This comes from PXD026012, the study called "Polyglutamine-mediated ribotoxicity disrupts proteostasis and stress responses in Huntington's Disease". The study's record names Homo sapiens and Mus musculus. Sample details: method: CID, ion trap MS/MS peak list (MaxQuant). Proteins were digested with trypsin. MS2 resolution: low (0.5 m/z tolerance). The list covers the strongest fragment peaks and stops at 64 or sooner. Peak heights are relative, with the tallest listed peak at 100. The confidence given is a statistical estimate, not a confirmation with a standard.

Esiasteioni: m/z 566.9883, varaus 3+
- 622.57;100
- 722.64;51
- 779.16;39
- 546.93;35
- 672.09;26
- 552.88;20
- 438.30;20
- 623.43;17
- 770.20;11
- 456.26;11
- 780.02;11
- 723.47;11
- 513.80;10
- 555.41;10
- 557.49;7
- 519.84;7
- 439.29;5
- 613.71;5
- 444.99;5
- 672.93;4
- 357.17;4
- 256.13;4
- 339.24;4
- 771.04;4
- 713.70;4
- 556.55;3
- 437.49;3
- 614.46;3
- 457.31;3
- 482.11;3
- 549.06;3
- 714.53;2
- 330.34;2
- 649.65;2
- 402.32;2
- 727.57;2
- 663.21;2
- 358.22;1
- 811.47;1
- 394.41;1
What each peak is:
y5^2: 330.34
y7^2: 444.99
y10^2: 622.57
y11^2: 672.09
y12^2: 722.64
y13^2: 779.16
b2: 256.13
b3: 357.17
b4: 456.26
b7: 811.47
y13-H2O^3: 513.80
b3-H2O: 339.24
b4-H2O: 438.30
y13-H2O^2 or y6-NH3: 770.20
b3 isotope: 358.22
b4-H2O isotope: 439.29
b4 isotope: 457.31
Possible identities:
- [Carbamyl]-VLTVINQTQKENLR (0.85)
Mods: carbamylation on the N-terminus
Theoretical neutral mass: 1697.9424 Da
Mass error: +0.4 ppm
Share of listed intensity explained: 65%
Bonds covered: 6 of 13
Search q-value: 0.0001